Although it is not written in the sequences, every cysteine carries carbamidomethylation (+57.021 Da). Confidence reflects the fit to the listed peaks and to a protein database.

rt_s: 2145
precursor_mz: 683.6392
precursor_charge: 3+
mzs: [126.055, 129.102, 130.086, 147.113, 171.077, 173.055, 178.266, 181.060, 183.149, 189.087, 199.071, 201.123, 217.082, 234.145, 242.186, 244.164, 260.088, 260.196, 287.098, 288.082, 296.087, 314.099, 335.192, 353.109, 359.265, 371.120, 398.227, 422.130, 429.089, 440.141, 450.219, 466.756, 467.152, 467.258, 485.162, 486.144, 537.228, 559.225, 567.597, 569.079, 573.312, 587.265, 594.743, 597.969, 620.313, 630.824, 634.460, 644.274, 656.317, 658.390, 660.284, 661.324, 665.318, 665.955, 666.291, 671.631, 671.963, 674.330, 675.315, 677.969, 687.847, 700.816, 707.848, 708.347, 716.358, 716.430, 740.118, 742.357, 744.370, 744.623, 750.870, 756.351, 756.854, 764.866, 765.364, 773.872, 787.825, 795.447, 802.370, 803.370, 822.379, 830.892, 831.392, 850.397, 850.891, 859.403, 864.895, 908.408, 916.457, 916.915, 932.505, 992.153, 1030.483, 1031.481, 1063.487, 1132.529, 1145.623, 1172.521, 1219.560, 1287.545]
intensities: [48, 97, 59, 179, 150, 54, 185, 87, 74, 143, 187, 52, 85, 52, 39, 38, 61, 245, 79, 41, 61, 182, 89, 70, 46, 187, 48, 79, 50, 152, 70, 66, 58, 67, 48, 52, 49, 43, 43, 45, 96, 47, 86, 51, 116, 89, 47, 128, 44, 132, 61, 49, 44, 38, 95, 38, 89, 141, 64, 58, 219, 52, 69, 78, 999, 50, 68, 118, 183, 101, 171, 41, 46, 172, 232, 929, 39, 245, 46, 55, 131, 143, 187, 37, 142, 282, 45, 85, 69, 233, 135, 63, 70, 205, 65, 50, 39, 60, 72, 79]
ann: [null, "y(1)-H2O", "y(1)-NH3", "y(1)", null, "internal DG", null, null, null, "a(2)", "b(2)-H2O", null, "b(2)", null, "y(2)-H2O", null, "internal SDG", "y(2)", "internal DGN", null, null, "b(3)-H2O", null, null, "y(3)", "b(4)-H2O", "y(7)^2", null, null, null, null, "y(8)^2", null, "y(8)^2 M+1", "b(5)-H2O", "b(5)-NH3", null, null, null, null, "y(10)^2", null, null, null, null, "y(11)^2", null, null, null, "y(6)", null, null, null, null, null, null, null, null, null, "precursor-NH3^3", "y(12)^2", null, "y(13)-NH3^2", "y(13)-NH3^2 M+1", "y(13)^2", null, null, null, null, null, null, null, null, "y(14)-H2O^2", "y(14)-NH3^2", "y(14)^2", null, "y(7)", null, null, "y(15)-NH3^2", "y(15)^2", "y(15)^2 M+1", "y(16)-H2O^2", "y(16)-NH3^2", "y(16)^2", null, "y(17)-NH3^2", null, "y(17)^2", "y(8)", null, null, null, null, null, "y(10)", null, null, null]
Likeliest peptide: ESDGNN[Deamidated]GNDNVHHNNAVIK
Probability: 98%
Other candidates: none close
Precursor mass error: +0.7 ppm
Intensity explained: 60%
Source protein: Transcriptional activator of sulfur metabolism MET4 (MET4, P32389)
Position in protein: 496-514
Organism: Saccharomyces cerevisiae

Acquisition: The sample originates from Saccharomyces cerevisiae. The sample: material: recombinant full-length Sgo1 with condensin holo-complex; treatment: BS3 crosslinking; extract: gel band, GluC then trypsin digest. Enzyme: trypsin. The instrument was Orbitrap Fusion Lumos.